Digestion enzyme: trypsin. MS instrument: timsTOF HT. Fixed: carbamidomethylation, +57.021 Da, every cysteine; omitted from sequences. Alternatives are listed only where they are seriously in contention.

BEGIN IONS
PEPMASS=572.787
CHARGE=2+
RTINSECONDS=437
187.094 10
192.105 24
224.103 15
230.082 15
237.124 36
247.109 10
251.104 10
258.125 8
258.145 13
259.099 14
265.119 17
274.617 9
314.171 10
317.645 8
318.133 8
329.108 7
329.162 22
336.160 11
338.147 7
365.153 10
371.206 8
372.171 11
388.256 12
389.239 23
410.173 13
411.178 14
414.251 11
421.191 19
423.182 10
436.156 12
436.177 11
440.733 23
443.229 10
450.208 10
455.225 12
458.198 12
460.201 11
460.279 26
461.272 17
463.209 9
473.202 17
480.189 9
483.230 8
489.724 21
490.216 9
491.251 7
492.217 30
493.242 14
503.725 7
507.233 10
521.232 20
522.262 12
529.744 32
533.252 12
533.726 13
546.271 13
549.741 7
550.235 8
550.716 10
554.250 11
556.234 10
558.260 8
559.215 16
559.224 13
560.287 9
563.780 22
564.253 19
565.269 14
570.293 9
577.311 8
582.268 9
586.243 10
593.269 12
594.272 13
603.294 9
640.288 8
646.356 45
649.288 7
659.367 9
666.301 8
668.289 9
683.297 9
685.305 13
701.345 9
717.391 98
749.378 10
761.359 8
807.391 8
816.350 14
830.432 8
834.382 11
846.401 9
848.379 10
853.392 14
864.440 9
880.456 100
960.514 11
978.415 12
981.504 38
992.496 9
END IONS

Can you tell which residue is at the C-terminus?
Lysine [K].

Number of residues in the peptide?
9 residues long.

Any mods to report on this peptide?
None.

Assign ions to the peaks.
* 389.239 = y3 +IEK
* 460.279 = y4 +A
* 646.356 = y5 +W
* 717.391 = y6 +A
* 880.456 = y7 +Y
* 440.733 = y7++
* 981.504 = y8 +T
* 491.251 = y8++
* 265.119 = b2 +YT
* 685.305 = b5 +YAW
* 258.145 = y2-H2O
* 247.109 = b2-H2O
* 410.173 = b3-H2O
* 237.124 = a2
* 563.780 = parent-H2O++
* 314.171 = internal-AIE
* 329.162 = internal-AWA
* 371.206 = internal-WAI

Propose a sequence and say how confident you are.
YTYAWAIEK
Estimated confidence: 99%

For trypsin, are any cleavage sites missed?
None present.